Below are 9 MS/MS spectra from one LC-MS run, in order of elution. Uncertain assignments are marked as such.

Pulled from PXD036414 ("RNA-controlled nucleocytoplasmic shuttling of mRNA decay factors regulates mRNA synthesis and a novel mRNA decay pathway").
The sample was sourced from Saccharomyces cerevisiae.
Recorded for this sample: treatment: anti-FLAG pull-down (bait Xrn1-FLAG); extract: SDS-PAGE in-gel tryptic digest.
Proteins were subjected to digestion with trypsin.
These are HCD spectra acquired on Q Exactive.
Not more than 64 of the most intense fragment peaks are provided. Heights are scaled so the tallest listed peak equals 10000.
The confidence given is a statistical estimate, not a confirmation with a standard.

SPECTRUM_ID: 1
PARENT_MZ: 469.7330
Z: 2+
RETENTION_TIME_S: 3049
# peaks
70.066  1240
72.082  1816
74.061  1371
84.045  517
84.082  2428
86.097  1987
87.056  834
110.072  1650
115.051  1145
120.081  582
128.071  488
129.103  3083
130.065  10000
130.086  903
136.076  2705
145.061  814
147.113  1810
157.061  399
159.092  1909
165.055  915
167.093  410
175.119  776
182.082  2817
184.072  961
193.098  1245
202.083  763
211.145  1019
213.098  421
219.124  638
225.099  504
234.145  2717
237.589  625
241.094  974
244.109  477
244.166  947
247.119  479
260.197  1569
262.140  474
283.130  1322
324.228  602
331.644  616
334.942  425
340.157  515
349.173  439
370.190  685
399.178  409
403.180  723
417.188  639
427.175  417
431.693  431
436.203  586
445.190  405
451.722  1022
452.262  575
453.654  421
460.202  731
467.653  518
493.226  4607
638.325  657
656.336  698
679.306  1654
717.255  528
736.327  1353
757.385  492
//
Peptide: unidentified

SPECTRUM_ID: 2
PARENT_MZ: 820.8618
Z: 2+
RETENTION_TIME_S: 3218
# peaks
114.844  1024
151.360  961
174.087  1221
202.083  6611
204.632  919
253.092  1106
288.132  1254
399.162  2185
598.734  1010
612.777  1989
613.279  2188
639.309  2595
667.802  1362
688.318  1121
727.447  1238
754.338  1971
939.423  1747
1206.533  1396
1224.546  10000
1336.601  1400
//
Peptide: NSSQPSTANN[Deamidated]GSNSFK
Match probability: 0.85
Other candidates: nothing close
Elemental formula: C65H101N21O29; Mass error: +1.0 ppm; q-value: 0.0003; From protein: Tyrosine-protein phosphatase CDC14 (CDC14, Q00684); Position in protein: 406-421; Stretches of unproven order: N1-S2, S3-Q4, P5-T7, A8-N9, G11-K16
Ion assignments: y12 at 1224.546, b2 at 202.083, y6 at 639.309, y12^2+ iso1 at 613.279, b4-18 at 399.162, y12^2+ at 612.777, y7 at 754.338, y9 at 939.423, y12-18 at 1206.533, y13-18^2+ at 667.802, a2 at 174.087

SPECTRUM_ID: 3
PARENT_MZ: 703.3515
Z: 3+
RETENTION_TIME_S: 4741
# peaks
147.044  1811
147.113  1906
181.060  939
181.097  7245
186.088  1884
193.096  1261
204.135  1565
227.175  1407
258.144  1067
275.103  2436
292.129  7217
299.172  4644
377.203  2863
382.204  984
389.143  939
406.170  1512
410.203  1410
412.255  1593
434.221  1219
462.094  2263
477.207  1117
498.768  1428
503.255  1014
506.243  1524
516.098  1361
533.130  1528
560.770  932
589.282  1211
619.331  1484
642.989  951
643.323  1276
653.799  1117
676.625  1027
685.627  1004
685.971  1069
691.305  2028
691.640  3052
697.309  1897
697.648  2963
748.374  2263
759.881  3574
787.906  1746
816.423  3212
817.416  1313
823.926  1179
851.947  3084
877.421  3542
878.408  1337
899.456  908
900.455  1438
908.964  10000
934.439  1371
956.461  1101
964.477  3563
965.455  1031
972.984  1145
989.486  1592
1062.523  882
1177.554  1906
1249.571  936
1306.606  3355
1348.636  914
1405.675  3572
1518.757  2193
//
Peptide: YQNAIIVEDK[Carbamidomethyl]EELETEK
Match probability: 0.40
Other candidates: YQNAIIVEDKE[Carbamidomethyl]ELETEK, probability 0.20; YQNAIIVED[Carbamidomethyl]KEELETEK, probability 0.15
Ion assignments for the first candidate: y15^2+ at 908.964, b2 at 292.129, NAI internal at 299.172, y12^2+ at 759.881, y11 at 1405.675, y16-17^2+ at 964.477, y7 at 877.421, y10 at 1306.606, y13^2+ at 816.423, y14^2+ at 851.947, y3 at 377.203, b2-17 at 275.103, y6 at 748.374, y12 at 1518.757, y1 at 147.113, y9 at 1177.554, NA internal at 186.088, NAII internal at 412.255, y4 at 506.243, b3 at 406.170, y5 at 619.331, y15-17^2+ at 900.455, II internal at 227.175, y9^2+ at 589.282, y16^2+ at 972.984, b4 at 477.207, y10^2+ at 653.799, y2-18 at 258.144, b3-17 at 389.143, y8 at 1062.523

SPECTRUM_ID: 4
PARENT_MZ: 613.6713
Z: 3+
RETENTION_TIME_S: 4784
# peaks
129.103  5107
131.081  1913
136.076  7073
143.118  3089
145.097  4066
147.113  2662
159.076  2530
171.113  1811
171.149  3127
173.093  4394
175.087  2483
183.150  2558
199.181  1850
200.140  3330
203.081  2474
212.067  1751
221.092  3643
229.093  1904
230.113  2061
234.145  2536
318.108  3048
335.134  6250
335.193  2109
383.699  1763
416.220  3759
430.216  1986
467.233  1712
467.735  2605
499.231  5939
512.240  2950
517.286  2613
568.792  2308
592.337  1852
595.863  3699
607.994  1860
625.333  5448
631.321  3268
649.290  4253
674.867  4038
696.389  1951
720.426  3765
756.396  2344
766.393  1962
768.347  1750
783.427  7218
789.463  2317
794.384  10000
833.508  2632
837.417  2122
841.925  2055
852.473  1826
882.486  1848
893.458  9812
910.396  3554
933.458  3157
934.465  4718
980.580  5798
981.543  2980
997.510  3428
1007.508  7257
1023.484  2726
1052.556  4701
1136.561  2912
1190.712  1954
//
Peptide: NM[Oxidation]HLHPLFLSK[Carbamidomethyl]ITSK
Match probability: 0.70
Other candidates: nothing close
Ion assignments: y8 at 980.580, y1-18 at 129.103, b5 at 649.290, y6 at 720.426, y10^2+ at 595.863, y1 at 147.113, y7 at 833.508, y2 at 234.145, y13^2+ at 789.463, y3 at 335.193, b7^2+ at 430.216, y10 at 1190.712, precursor-17^3+ at 607.994, precursor-64^3+ at 592.337

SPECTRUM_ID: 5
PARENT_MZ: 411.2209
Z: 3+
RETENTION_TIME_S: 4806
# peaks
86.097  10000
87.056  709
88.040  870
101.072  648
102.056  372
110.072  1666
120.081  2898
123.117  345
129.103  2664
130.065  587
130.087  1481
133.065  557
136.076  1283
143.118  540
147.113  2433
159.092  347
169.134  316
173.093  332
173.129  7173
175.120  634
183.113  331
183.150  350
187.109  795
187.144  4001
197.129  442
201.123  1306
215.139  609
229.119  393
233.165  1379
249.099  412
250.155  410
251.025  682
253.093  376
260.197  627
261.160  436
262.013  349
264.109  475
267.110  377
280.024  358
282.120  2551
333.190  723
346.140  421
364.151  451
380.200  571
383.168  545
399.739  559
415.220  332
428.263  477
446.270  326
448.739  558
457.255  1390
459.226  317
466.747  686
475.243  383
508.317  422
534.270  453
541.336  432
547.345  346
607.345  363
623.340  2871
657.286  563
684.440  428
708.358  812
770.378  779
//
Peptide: SILFIDNHSGK via the M+1 peak
Match probability: 0.65
Other candidates: nothing close
Ion assignments: imm. L/I at 86.097, a2 at 173.129, imm. F at 120.081, y1-18 at 129.103, HSG internal at 282.120, y1 at 147.113, imm. H at 110.072, y1-17 at 130.087, LF-28 internal at 233.165, b2 at 201.123, imm. D at 88.040, y2-17 at 187.109, y7 at 770.378, imm. N at 87.056, y6 at 657.286, HSG-18 internal at 264.109, LF internal at 261.160, ID internal at 229.119, b2-18 at 183.113, y8^2+ at 459.226

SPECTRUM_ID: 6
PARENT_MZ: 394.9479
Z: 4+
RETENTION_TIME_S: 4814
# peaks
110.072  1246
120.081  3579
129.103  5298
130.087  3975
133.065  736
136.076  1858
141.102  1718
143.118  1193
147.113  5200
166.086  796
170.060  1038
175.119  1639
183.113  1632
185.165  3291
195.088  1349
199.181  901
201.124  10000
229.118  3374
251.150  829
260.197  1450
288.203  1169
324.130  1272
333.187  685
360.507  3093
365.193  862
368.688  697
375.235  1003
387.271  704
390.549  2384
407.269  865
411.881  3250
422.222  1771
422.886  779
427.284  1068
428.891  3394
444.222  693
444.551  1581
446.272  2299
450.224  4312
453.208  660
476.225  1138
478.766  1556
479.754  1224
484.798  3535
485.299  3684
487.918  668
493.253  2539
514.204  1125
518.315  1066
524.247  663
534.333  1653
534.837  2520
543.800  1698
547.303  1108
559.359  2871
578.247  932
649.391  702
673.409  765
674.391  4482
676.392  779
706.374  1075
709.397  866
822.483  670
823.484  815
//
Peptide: DLDM[Oxidation]KDH[Carbamidomethyl]LEFLK
Match probability: 0.45
Other candidates: DLDM[Oxidation]KD[Carbamidomethyl]HLEFLK, probability 0.25; DLDM[Oxidation]K[Carbamidomethyl]DHLEFLK, probability 0.05
Ion assignments for the first candidate: a2 at 201.124, y1-18 at 129.103, y1 at 147.113, y10^3+ at 450.224, y1-17 at 130.087, imm. F at 120.081, b2 at 229.118, y9^3+ at 411.881, y8^2+ at 543.800, y2 at 260.197, imm. H at 110.072, y7^2+ at 479.754, y3 at 407.269, y5 at 649.391, y11^3+ at 487.918

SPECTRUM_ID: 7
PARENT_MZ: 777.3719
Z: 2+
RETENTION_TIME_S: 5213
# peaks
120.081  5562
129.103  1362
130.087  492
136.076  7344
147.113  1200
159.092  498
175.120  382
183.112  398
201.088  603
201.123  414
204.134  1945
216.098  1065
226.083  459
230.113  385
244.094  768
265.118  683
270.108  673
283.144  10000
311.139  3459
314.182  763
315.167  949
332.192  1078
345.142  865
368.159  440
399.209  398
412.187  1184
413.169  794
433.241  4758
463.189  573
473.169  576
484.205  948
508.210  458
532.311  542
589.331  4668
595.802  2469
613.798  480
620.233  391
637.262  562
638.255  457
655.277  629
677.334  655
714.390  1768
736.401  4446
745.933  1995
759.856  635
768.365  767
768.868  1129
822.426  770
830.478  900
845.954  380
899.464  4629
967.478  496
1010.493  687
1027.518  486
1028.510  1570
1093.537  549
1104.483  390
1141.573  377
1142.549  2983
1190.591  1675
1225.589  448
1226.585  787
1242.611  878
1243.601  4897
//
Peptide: FYTNQ[Deamidated]YFGVTQGK
Match probability: 0.75
Other candidates: FYTN[Deamidated]QYFGVTQGK, probability 0.20
From protein: RNA polymerase-associated protein RTF1 (RTF1, P53064); Position in protein: 306-318
Ion assignments for the first candidate: a2 at 283.144, imm. Y at 136.076, imm. F at 120.081, y11 at 1243.601, y4 at 433.241, y6 at 589.331, y8 at 899.464, y7 at 736.401, b2 at 311.139, y10 at 1142.549, y2 at 204.134, y9 at 1028.510, y1-18 at 129.103, y1 at 147.113, b3 at 412.187, precursor-18^2+ iso1 at 768.868, y3 at 332.192, TN internal at 216.098, y3-17 at 315.167, TNQ[Deamidated] internal at 345.142, NQ[Deamidated] internal at 244.094, precursor-18^2+ at 768.365, y3-18 at 314.182, y9-18 at 1010.493, YT internal at 265.118, b5 at 655.277, b5-18 at 637.262, y5 at 532.311, y1-17 at 130.087, y11-18 at 1225.589, YFG internal at 368.159, VT internal at 201.123, VT-18 internal at 183.112, TQ internal at 230.113

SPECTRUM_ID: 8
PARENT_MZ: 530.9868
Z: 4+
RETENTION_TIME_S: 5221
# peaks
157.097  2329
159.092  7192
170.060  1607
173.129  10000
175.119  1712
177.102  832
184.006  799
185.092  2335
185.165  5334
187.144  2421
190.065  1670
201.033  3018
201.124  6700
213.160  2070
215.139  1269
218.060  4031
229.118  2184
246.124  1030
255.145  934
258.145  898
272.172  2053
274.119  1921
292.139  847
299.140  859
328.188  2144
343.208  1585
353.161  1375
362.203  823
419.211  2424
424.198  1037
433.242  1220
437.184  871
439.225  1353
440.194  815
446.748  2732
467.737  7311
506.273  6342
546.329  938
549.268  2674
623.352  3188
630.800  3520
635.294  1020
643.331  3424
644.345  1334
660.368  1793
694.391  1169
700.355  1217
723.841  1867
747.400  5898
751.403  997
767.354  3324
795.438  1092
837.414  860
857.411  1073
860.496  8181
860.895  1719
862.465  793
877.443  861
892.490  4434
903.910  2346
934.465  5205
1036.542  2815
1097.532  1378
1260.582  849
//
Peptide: GC[Carbamidomethyl]PSWSWYYPH[Carbamidomethyl]HYAPR
Match probability: 0.40
Other candidates: GC[Carbamidomethyl]PSWSWYYPHH[Carbamidomethyl]YAPR, probability 0.35
Ion assignments for the first candidate: y7^2+ at 467.737, imm. W at 159.092, y4 at 506.273, y7 at 934.465, b2 at 218.060, y9^2+ at 630.800, y5 at 643.331, y11^2+ at 767.354, y8^2+ at 549.268, y6^2+ at 419.211, y13^2+ at 903.910, y2 at 272.172, y10^2+ at 723.841, y1 at 175.119, a2 at 190.065, y3 at 343.208, y8 at 1097.532, y14^3+ at 635.294, y2-17 at 255.145, SWY internal at 437.184, y6 at 837.414, y9 at 1260.582

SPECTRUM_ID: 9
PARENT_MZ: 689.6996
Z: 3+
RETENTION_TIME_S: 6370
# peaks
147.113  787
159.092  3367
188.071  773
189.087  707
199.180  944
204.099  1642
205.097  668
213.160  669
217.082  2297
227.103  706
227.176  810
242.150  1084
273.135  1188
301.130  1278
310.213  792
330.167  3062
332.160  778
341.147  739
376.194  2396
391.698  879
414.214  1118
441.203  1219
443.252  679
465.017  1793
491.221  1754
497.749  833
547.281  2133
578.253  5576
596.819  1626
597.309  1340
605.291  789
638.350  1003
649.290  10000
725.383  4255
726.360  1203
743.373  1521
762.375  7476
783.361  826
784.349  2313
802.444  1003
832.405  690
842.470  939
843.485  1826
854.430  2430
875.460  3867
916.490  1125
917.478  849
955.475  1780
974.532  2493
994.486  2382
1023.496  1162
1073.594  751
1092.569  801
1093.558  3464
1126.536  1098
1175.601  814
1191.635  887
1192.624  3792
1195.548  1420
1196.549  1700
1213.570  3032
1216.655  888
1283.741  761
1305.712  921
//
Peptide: LQNSN[Deamidated]PEPLVVILASDSNR
Match probability: 0.45
Other candidates: LQN[Deamidated]SNPEPLVVILASDSNR, probability 0.45
From protein: Enhancer of mRNA-decapping protein 3 (EDC3, P39998); Position in protein: 332-350
Ion assignments for the first candidate: y6 at 649.290, y7 at 762.375, y5 at 578.253, y8 at 875.460, b11 at 1192.624, b10 at 1093.558, y9 at 974.532, y3 at 376.194, b9 at 994.486, b7 at 784.349, y4 at 491.221, b2 at 242.150, IL-28 internal at 199.180, b12 at 1305.712, b11-17 at 1175.601, IL internal at 227.176, PLV internal at 310.213, y12 at 1283.741, y10 at 1073.594, PE internal at 227.103, LV internal at 213.160